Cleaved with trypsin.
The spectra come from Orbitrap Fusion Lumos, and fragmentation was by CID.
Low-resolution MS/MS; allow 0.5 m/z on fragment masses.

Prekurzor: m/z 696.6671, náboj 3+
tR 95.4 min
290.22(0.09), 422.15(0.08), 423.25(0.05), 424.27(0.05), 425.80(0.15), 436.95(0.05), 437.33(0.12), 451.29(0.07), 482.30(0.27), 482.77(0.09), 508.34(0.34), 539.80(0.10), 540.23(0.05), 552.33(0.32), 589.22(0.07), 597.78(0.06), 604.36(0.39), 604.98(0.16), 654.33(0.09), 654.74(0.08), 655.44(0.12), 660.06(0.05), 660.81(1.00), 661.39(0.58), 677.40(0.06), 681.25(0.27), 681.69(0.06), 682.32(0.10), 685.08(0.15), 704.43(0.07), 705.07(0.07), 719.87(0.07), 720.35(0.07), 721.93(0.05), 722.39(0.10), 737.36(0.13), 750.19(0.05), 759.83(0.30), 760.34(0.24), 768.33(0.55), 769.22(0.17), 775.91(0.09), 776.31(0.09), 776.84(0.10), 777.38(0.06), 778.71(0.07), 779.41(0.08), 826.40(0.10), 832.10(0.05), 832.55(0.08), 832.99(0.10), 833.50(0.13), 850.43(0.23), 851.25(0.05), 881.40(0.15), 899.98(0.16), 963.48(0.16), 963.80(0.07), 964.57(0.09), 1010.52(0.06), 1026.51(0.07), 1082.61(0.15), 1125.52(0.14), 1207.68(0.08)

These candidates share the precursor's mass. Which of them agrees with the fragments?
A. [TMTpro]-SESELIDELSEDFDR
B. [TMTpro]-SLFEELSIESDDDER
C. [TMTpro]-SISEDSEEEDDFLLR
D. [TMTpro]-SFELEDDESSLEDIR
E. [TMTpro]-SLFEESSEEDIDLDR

The answer is A. Matched b and y ions per candidate: 12 for A, 1 for B, 1 for C, 2 for D and 2 for E.

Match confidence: very high
What each peak is:
290.22  y2
425.80  b5^2+
437.33  y3
482.30  b6^2+
539.80  b7^2+
552.33  y4
604.36  b8^2+
660.81  b9^2+
681.25  y5
704.43  b10^2+
737.36  b4
759.83  b11-H2O^2+
768.33  y6
769.22  y6 isotope
826.40  b12^2+
850.43  b5
851.25  b5 isotope
881.40  y7
899.98  b13^2+
963.48  b6
1010.52  y8
1125.52  y9
1207.68  b8